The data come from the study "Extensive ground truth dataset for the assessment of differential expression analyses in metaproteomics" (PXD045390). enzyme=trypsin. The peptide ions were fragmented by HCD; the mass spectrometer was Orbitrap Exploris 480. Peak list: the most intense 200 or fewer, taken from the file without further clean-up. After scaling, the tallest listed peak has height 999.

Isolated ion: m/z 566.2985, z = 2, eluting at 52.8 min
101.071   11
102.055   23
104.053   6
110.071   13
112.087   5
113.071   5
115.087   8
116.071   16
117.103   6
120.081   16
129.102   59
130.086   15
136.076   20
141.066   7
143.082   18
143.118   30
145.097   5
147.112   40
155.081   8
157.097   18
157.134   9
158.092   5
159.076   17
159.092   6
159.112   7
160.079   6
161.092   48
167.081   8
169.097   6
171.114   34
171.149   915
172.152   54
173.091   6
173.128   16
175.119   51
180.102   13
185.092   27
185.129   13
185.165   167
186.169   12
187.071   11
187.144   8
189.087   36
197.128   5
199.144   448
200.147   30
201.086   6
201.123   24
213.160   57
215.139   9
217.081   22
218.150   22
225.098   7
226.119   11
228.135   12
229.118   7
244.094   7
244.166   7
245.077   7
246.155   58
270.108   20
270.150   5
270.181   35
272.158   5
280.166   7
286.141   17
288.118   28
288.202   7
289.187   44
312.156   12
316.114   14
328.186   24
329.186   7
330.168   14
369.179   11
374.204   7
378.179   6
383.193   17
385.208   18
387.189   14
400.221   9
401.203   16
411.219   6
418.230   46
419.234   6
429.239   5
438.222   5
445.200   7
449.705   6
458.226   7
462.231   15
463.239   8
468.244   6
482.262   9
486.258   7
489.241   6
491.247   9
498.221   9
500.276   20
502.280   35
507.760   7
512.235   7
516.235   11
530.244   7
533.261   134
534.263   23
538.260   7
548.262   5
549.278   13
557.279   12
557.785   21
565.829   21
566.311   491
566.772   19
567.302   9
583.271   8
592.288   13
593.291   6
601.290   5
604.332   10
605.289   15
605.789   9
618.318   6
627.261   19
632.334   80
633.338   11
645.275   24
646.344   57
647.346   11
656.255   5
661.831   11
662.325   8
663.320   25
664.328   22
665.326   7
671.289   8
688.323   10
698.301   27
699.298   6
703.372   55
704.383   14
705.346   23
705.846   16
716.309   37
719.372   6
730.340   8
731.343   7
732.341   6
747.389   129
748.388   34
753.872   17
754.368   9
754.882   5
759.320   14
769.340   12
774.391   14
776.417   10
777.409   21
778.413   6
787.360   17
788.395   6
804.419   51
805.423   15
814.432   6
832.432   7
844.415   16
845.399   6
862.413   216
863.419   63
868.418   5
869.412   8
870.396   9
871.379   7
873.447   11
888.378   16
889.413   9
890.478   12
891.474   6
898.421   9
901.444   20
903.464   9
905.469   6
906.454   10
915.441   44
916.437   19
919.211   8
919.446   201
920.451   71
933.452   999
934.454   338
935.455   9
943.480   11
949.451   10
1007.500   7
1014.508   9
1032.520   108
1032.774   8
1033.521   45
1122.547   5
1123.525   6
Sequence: VVADTIDEAAK - 99%
Formula: C48H82N12O19
Calculated monoisotopic mass: 1130.5819 Da
Error: +0.5 ppm
Matched intensity: 62%
Peaks accounted for:
m/z 102.055: imm E
m/z 115.087: internal-AA-CO
m/z 129.102: y1-H2O
m/z 130.086: y1-NH3
m/z 143.082: internal-AA
m/z 143.118: internal-VA-CO
m/z 147.112: y1
m/z 159.076: internal-AD-CO
m/z 171.114: internal-VA
m/z 171.149: a2
m/z 172.152: a2 M+1
m/z 173.091: internal-EA-CO
m/z 187.071: internal-AD
m/z 187.144: internal-TI-CO
m/z 189.087: internal-DT-CO
m/z 197.128: internal-TI-H2O
m/z 199.144: b2
m/z 200.147: b2 M+1
m/z 201.086: internal-EA
m/z 201.123: y2-NH3
m/z 215.139: internal-TI
m/z 217.081: internal-DT
m/z 218.150: y2
m/z 229.118: internal-ID
m/z 245.077: internal-DE
m/z 270.108: internal-ADT-H2O
m/z 270.181: b3
m/z 272.158: y3-NH3
m/z 286.141: internal-VAD
m/z 288.118: internal-ADT
m/z 289.187: y3
m/z 312.156: internal-DTI-H2O
m/z 316.114: internal-DEA
m/z 330.168: internal-DTI
m/z 385.208: b4
m/z 387.189: internal-VADT
m/z 400.221: y4-H2O
m/z 401.203: y4-NH3
m/z 418.230: y4
m/z 419.234: y4 M+1
m/z 458.226: y9-H2O^2
m/z 468.244: b5-H2O
m/z 486.258: b5
m/z 507.760: y10-H2O^2
m/z 516.235: y5-NH3
m/z 533.261: y5
m/z 534.263: y5 M+1
m/z 557.785: parent-NH3^2
m/z 646.344: y6
m/z 647.346: y6 M+1
m/z 747.389: y7
m/z 748.388: y7 M+1
m/z 862.413: y8
m/z 863.419: y8 M+1
m/z 915.441: y9-H2O
m/z 916.437: y9-H2O M+1
m/z 933.452: y9
m/z 934.454: y9 M+1
m/z 935.455: y9 M+2
m/z 1014.508: y10-H2O
m/z 1032.520: y10
m/z 1033.521: y10 M+1